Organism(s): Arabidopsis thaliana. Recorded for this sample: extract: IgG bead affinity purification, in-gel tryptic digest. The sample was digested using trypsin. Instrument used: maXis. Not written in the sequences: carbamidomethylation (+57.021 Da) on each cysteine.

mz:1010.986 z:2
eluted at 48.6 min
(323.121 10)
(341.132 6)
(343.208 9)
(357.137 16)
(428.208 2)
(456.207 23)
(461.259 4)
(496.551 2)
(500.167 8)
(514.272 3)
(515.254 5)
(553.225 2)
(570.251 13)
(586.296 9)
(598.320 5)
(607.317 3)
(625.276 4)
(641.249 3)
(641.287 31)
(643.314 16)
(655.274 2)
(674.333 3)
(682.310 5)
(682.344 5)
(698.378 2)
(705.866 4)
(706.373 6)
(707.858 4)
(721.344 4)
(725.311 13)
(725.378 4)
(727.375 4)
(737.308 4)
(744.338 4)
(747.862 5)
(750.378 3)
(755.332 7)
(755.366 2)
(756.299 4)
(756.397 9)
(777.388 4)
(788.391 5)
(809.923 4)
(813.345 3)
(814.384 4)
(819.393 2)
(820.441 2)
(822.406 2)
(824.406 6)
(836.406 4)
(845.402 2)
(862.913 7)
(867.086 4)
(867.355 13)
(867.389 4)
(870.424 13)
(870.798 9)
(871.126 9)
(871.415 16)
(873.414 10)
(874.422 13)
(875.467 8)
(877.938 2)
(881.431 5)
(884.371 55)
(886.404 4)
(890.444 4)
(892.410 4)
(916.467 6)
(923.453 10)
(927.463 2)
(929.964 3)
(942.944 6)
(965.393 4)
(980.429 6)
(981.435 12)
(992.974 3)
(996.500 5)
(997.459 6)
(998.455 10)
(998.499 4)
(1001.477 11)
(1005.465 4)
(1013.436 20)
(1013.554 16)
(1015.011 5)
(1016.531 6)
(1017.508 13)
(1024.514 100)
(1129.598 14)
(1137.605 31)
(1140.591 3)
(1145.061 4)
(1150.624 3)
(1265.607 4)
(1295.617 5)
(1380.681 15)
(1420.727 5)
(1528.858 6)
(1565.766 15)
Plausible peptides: {"(ac)-ANEVNANELPGNIGAGDAPR": "99%"}
Chemical formula: C83H133N27O32
Calculated monoisotopic mass: 2019.9610 Da
Cleavages seen: 13 of 19
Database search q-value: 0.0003
Measured neutral mass: 2019.957 Da
Marked peaks: 343.21 y3; 515.25 y5; 586.30 y6; 643.31 y7; 756.40 y8; 927.46 y10; 1024.51 y11; 1137.61 y12; 1380.68 y14; 1565.77 y16; 357.14 b3; 456.21 b4; 570.25 b5; 641.29 b6; 755.33 b7; 884.37 b8; 997.46 b9; 824.41 y17-NH3^2; 553.23 b5-NH3; 867.36 b8-NH3; 980.43 b9-NH3